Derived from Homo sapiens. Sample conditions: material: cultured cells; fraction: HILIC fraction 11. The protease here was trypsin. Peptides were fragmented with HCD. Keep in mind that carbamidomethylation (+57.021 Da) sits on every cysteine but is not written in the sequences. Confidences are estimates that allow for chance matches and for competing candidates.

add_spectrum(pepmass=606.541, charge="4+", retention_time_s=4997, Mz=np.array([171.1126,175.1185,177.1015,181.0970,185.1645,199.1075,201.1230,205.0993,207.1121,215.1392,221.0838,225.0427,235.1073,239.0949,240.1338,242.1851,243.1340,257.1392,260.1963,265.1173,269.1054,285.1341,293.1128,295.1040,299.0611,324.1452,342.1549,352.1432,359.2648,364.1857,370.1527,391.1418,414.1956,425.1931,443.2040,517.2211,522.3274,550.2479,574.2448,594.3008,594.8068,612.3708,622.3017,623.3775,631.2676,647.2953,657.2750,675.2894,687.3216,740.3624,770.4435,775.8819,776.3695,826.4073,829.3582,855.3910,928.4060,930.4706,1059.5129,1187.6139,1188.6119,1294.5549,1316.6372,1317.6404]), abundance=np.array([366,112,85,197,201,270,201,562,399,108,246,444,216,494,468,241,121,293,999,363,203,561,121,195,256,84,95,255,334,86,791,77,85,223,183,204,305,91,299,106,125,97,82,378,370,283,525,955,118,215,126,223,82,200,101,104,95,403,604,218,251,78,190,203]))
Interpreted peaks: 260.1963 (y2) | 359.2648 (y3) | 522.3274 (y4) | 623.3775 (y5) | 770.4435 (y6) | 930.4706 (y7) | 1059.5129 (y8) | 1187.6139 (y9) | 594.3008 (y9 2+) | 1316.6372 (y10) | 740.3624 (y11 2+) | 775.8819 (y12 2+) | 826.4073 (y13 2+) | 370.1527 (b3) | 517.2211 (b4) | 574.2448 (b5) | 675.2894 (b6) | 242.1851 (y2-H2O) | 352.1432 (b3-H2O) | 657.2750 (b6-H2O) | 855.3910 (b8-H2O) | 205.0993 (a2) | 342.1549 (a3) | 647.2953 (a6) | 171.1126 (internal TP-CO) | 181.0970 (internal TP-H2O) | 199.1075 (internal TP) | 207.1121 (internal AY-CO) | 235.1073 (internal AY) | 257.1392 (internal HF-CO) | 265.1173 (internal TY) | 269.1054 (internal MH) | 285.1341 (internal HF) | 293.1128 (internal YE) | 364.1857 (internal TYV) | 443.2040 (internal HFGT) | 550.2479 (internal YEKE) | 594.8068 (y9 2+ 13C) | 1188.6119 (y9 13C) | 1317.6404 (y10 13C)
Peptide: TMHFGTPTAYEKECFTYVLK 99%
Mods: only the fixed ones
Elemental formula: C111H163N25O32S2
Matched intensity: 74%
Bonds covered: 16 of 19
Protein match: Xaa-Pro aminopeptidase 1 (XPNPEP1, Q9NQW7)
Species: Homo sapiens
Precursor neutral mass: 2422.135 Da
Order not fixed by the main ion series: T1-H3, L19-K20